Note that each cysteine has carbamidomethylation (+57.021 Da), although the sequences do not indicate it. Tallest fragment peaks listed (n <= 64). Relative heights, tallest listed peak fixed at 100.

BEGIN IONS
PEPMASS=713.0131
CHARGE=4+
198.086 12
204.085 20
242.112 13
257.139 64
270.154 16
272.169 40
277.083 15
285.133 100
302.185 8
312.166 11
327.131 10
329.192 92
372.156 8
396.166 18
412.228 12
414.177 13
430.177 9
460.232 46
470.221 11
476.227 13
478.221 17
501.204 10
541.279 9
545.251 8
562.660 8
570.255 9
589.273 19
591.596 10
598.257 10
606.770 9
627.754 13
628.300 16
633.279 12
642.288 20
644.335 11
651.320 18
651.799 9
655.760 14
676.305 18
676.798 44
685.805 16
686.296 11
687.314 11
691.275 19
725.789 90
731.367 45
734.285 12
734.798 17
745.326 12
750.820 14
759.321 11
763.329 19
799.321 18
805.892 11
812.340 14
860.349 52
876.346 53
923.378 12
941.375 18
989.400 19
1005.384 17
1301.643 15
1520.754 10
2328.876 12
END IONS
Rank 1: HFESTGRAS[+79.9663]AEGASM[+15.9949]M[+15.9949]EDS[+79.9663]SEMGPR (more likely than not); else HFEST[+79.9663]GRASAEGASM[+15.9949]M[+15.9949]EDS[+79.9663]SEMGPR (less likely); else HFES[+79.9663]TGRASAEGASM[+15.9949]M[+15.9949]EDS[+79.9663]SEMGPR (less likely)
Measured neutral mass: 2848.023 Da
Fragment matches, taking the likeliest candidate:
| m/z | ion |
|---|---|
| 257.139 | a2 |
| 272.169 | y2 |
| 277.083 | int. M[+15.9949]E |
| 285.133 | b2 |
| 312.166 | y3-NH3 |
| 329.192 | y3 |
| 396.166 | b3-H2O |
| 414.177 | b3 |
| 460.232 | y4 |
| 478.221 | b9-H3PO4++ |
| 501.204 | b4 |
| 589.273 | y5 |
| 606.770 | b12-H3PO4++ |
| 642.288 | b13-H3PO4++ |
| 655.760 | b12++ |
| 676.305 | y6 |
| 685.805 | b14-H3PO4++ |
| 686.296 | b14-H3PO4++ M+1 |
| 691.275 | b13++ |
| 725.789 | b14-H2O++ |
| 734.798 | b14++ |
| 745.326 | y7-H3PO4 |
| 759.321 | b15-H3PO4++ |
| 860.349 | y8-H3PO4 |
| 989.400 | y9-H3PO4 |

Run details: The biological material was derived from Xenopus tropicalis. Sample conditions: material: whole embryo lysate, soluble fraction; genotype: mink1 crispant; treatment: Cas9 with mink1 sgRNA injection; time: stage 12. Tandem mass spectra were obtained on LTQ Orbitrap Elite.